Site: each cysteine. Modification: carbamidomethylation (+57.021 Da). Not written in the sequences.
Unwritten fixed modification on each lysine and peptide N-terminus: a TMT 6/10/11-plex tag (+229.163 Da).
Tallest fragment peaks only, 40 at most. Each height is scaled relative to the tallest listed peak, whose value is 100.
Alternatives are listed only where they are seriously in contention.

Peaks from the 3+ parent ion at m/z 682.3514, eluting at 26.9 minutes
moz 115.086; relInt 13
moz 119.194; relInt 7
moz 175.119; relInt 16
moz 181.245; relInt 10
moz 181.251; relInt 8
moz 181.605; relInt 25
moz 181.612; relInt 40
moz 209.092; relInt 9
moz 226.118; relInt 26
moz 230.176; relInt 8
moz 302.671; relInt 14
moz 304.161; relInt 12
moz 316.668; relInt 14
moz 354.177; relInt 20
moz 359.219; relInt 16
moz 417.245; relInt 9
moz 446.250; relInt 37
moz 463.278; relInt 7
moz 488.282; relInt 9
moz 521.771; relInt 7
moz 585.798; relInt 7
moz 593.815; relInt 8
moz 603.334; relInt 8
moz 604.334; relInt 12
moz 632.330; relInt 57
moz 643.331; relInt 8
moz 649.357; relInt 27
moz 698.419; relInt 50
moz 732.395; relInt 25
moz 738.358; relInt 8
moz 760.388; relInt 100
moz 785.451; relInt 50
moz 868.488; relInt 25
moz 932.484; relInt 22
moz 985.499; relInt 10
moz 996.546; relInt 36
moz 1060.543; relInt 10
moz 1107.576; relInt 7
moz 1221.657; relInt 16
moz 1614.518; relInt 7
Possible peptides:
1. ESWQPQQM(+15.99)SPLALER | almost certain, 99%
Precursor mass error: +3.6 ppm
Explained intensity: 63%
Protein match: Formate-dependent phosphoribosylglycinamide formyltransferase (purT, Q8XCJ9)
Location: 232-246
Organism: Escherichia coli
Order taken from the database: E1-W3, P5-Q6, P10-L11
Fragment annotation:
moz 115.086; relInt 13; annotation n/a
moz 119.194; relInt 7; annotation n/a
moz 175.119; relInt 16; annotation y1
moz 181.245; relInt 10; annotation n/a
moz 181.251; relInt 8; annotation n/a
moz 181.605; relInt 25; annotation n/a
moz 181.612; relInt 40; annotation n/a
moz 209.092; relInt 9; annotation n/a
moz 226.118; relInt 26; annotation internal QP
moz 230.176; relInt 8; annotation n/a
moz 302.671; relInt 14; annotation n/a
moz 304.161; relInt 12; annotation y2
moz 316.668; relInt 14; annotation n/a
moz 354.177; relInt 20; annotation internal QPQ
moz 359.219; relInt 16; annotation n/a
moz 417.245; relInt 9; annotation y3
moz 446.250; relInt 37; annotation n/a
moz 463.278; relInt 7; annotation n/a
moz 488.282; relInt 9; annotation y4
moz 521.771; relInt 7; annotation y9-18^2+
moz 585.798; relInt 7; annotation y10-18^2+
moz 593.815; relInt 8; annotation n/a
moz 603.334; relInt 8; annotation n/a
moz 604.334; relInt 12; annotation a3
moz 632.330; relInt 57; annotation b3
moz 643.331; relInt 8; annotation y11^2+
moz 649.357; relInt 27; annotation n/a
moz 698.419; relInt 50; annotation y6
moz 732.395; relInt 25; annotation n/a
moz 738.358; relInt 8; annotation n/a
moz 760.388; relInt 100; annotation b4
moz 785.451; relInt 50; annotation y7
moz 868.488; relInt 25; annotation y8-64
moz 932.484; relInt 22; annotation y8
moz 985.499; relInt 10; annotation b6
moz 996.546; relInt 36; annotation y9-64
moz 1060.543; relInt 10; annotation y9
moz 1107.576; relInt 7; annotation n/a
moz 1221.657; relInt 16; annotation y11-64
moz 1614.518; relInt 7; annotation n/a

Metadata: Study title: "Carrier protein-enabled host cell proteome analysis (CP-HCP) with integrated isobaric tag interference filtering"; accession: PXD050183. Species sampled: Escherichia coli. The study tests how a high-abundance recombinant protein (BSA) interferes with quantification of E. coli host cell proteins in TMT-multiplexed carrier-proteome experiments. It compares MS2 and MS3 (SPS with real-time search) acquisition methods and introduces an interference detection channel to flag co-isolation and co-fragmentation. Sample details: strain: DH5-alpha; material: cell lysate digest; medium: LB broth. Digestion was done with trypsin. The instrument was Orbitrap Fusion, and the fragmentation method was HCD.